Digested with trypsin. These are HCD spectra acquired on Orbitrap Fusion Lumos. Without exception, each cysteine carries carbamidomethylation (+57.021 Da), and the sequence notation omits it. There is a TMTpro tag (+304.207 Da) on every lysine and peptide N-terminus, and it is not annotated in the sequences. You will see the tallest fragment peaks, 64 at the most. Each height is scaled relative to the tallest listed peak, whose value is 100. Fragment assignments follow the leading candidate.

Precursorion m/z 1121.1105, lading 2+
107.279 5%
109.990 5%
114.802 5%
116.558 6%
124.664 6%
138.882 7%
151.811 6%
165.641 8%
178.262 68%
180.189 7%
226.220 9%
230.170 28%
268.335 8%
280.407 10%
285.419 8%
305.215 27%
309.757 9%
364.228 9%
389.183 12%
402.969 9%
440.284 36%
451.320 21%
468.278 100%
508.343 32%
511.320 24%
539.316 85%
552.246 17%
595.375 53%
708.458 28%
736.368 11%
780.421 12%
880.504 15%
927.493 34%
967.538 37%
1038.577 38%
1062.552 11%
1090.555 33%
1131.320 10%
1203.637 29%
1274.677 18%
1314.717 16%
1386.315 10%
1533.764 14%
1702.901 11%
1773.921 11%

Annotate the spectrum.
305.215 → tag ion
389.183 → internal-PSGF
440.284 → a1
451.320 → y1
468.278 → b1
508.343 → y2
511.320 → a2
539.316 → b2
552.246 → internal-PSGFY
595.375 → y3
708.458 → y4
780.421 → b5
880.504 → y6
927.493 → b6
967.538 → y7
1038.577 → y8
1090.555 → b7
1203.637 → b8
1274.677 → b9
1314.717 → y10
1533.764 → b12
1702.901 → y14

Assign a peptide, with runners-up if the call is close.
1) YAPSGFYIASGDISGK	99%

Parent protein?
WD repeat-containing protein 1 (Wdr1, O88342), residues 66 to 81.

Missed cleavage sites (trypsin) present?
No missed sites.

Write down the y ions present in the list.
y1, y2, y3, y4, y6, y7, y8, y10 and y14.

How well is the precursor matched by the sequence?
From the calculated m/z, 1121.1060, an error of +4.0 ppm follows.